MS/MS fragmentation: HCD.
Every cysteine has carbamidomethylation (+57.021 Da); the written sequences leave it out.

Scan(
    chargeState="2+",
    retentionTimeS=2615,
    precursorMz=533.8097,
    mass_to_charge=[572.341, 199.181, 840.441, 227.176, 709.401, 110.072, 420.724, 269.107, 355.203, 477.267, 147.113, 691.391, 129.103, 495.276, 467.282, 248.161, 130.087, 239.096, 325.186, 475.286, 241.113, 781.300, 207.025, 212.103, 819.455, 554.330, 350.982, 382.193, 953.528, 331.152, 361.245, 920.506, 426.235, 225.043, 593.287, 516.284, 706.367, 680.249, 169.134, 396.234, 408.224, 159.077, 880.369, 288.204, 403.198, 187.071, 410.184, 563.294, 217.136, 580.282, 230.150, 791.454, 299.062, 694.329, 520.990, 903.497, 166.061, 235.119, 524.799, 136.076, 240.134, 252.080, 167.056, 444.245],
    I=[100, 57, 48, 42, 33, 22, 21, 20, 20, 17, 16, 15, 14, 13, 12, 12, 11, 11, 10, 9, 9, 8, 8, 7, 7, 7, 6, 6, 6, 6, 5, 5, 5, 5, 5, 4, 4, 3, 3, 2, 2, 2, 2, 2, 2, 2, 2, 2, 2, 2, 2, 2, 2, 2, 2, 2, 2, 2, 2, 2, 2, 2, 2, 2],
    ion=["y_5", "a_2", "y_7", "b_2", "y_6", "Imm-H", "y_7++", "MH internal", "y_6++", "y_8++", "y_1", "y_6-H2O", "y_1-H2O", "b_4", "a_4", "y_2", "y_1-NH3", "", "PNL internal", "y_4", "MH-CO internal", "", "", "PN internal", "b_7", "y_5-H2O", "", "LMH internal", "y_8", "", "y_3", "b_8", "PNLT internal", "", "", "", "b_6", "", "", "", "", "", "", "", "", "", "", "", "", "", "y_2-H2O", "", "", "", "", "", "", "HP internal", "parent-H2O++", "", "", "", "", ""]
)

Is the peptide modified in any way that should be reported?
The answer is no.

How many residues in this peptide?
It contains 9 residues.

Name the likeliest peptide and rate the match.
1. LLMHPNLTK, probability 99%

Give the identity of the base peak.
m/z: 572.341 | Ion: y_5 | Description: the last 5 residues (PNLTK), charge 1+

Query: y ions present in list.
y1, y2, y3, y4, y5, y6, y7 and y8.

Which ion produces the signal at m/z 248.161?
The peak at m/z 248.161 is y_2: the last 2 residues (TK), charge 1+.

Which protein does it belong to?
Transmembrane protein 214 (TMEM214, Q6NUQ4), residues 302 to 310.